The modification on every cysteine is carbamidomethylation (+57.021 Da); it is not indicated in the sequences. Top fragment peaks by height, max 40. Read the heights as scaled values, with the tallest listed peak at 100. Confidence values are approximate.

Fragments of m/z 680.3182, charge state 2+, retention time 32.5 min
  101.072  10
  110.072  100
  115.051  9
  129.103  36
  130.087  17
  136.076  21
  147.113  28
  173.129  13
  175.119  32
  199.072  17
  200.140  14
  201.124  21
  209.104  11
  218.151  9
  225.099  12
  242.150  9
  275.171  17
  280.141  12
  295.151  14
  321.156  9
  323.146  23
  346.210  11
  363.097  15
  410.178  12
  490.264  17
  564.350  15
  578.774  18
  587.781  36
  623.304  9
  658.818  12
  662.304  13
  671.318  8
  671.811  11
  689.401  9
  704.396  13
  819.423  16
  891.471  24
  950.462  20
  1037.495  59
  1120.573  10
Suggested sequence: [+43.0058]-AAHSMDTLGSAGAK, probability 0.99
Mods: carbamylation on the N-terminus; Chemical formula: C54H90N18O21S; Calculated mass: 1358.6249 Da; Mass error: -2.2 ppm; Backbone bonds with an ion: 11 of 13; Protein match: Acyl-CoA dehydrogenase family member 11 (ACAD11, Q709F0); Protein positions: 691-704; Taxon: Homo sapiens; Measured neutral mass: 1358.622 Da
Annotation:
  101.072  10 (unknown)
  110.072  100 (Imm-H)
  115.051  9 (b1)
  129.103  36 (y1-H2O)
  130.087  17 (y1-NH3)
  136.076  21 (unknown)
  147.113  28 (y1)
  173.129  13 (unknown)
  175.119  32 (unknown)
  199.072  17 (unknown)
  200.140  14 (y2-H2O)
  201.124  21 (y2-NH3)
  209.104  11 (int. AH)
  218.151  9 (y2)
  225.099  12 (int. HS)
  242.150  9 (unknown)
  275.171  17 (y3)
  280.141  12 (unknown)
  295.151  14 (a3)
  321.156  9 (unknown)
  323.146  23 (b3)
  346.210  11 (y4)
  363.097  15 (unknown)
  410.178  12 (b4)
  490.264  17 (y6)
  564.350  15 (unknown)
  578.774  18 (y12-H2O^2)
  587.781  36 (y12^2)
  623.304  9 (y13^2)
  658.818  12 (unknown)
  662.304  13 (unknown)
  671.318  8 (precursor-H2O^2)
  671.811  11 (precursor-NH3^2)
  689.401  9 (unknown)
  704.396  13 (y8)
  819.423  16 (y9)
  891.471  24 (unknown)
  950.462  20 (y10)
  1037.495  59 (y11)
  1120.573  10 (unknown)

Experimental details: Taxonomy: Homo sapiens. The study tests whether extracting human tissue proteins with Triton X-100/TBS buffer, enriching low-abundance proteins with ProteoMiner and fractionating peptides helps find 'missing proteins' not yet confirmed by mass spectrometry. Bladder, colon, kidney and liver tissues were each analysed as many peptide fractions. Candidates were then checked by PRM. Sample details: material: liver tissue; method: LC-MS/MS, Q Exactive HF. The enzyme used for digestion was trypsin. Fragmentation was done with HCD.